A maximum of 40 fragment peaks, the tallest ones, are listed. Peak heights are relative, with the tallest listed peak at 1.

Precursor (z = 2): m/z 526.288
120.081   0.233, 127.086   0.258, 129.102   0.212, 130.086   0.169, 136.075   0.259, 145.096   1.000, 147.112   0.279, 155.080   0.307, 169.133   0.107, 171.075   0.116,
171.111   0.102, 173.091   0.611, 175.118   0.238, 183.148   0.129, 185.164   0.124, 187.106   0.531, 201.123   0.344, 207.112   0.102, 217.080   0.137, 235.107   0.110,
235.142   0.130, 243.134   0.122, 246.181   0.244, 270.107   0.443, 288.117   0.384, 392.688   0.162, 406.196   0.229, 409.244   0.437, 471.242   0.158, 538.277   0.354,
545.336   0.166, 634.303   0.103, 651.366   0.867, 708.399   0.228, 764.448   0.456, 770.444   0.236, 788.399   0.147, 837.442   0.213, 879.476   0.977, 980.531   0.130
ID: ATDIIEYVK 99%
Modifications: none; Formula: C48H78N10O16; Theoretical neutral mass: 1050.5597 Da; Bond coverage: 8 of 8; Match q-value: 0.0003; Measured neutral mass: 1050.561 Da; Order not shown by the fragments: none
Fragment ions: 129.102 y1-H2O+, 130.086 y1-NH3+, 136.075 imm(Y), 145.096 a2+, 147.112 y1+, 155.080 b2-H2O+, 173.091 b2+, 217.080 internal-TD, 243.134 internal-IE, 246.181 y2+, 270.107 b3-H2O+, 288.117 b3+, 406.196 internal-IEY, 409.244 y3+, 471.242 internal-DIIE, 538.277 y4+, 651.366 y5+, 764.448 y6+, 879.476 y7+, 980.531 y8+

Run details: The digestion used trypsin. Data were collected with HCD fragmentation on Orbitrap Exploris 480.